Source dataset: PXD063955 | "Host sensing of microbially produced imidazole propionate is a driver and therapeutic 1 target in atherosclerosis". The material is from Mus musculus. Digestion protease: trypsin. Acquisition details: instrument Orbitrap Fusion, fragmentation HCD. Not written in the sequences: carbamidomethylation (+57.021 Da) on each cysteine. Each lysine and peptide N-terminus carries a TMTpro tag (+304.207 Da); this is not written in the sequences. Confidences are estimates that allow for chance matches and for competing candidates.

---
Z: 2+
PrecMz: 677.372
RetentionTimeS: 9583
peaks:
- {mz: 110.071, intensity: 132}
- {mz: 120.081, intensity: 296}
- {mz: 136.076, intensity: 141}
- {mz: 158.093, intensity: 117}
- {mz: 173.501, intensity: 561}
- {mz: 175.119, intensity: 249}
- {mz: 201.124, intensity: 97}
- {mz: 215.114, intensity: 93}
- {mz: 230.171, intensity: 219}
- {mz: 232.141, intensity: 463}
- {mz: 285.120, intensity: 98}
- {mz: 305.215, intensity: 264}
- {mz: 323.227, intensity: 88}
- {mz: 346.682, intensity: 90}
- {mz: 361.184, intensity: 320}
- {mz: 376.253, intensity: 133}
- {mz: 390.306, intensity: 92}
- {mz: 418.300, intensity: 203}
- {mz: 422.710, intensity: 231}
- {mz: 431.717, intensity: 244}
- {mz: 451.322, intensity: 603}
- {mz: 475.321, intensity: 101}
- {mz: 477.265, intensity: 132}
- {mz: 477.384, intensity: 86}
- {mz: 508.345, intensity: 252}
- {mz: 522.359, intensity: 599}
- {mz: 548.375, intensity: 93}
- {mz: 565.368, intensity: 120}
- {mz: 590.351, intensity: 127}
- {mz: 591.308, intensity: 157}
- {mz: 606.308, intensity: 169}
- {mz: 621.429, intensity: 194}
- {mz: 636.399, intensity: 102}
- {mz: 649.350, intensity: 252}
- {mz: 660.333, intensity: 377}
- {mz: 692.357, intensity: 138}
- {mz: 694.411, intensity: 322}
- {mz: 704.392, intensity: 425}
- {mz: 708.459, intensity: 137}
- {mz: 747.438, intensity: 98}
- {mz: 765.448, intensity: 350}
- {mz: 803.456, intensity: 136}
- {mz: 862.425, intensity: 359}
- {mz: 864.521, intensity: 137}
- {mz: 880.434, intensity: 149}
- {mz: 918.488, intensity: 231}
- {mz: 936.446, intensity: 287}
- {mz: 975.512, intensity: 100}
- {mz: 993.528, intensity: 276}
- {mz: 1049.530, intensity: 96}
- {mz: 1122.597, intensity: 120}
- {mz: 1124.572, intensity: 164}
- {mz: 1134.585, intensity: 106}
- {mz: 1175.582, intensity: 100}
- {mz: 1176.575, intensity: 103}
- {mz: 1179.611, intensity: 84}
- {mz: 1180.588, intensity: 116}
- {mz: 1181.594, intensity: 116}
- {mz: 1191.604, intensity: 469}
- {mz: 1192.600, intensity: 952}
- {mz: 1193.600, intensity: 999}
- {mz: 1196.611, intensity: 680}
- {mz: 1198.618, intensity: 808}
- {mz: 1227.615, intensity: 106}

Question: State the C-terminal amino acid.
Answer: It is arginine (R).

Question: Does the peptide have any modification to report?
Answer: Modifications to report: none.

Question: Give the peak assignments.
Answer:
m/z 175.12: y1+ +R
m/z 232.14: y2+ +G
m/z 361.18: y3+ +E
m/z 660.33: y6+ +AVE
m/z 936.45: y8+ +FE
m/z 418.30: b1+ +L
m/z 565.37: b2+ +F
m/z 694.41: b3+ +E
m/z 765.45: b4+ +A
m/z 864.52: b5+ +V
m/z 1122.60: b7+ +EE
m/z 158.09: y1-NH3+
m/z 215.11: y2-NH3+
m/z 747.44: b4-H2O+
m/z 390.31: a1+
m/z 120.08: imm(F)
m/z 305.22: whole tag

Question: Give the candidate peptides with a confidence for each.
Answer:
1. LFEAVEEGR, 0.99

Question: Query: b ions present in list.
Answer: b1, b2, b3, b4, b5 and b7.

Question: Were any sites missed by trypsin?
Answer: No missed cleavages.

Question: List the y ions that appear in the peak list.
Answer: y1, y2, y3, y6 and y8.

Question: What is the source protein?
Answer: U4/U6 small nuclear ribonucleoprotein Prp3 (Prpf3, Q922U1), residues 66 to 74.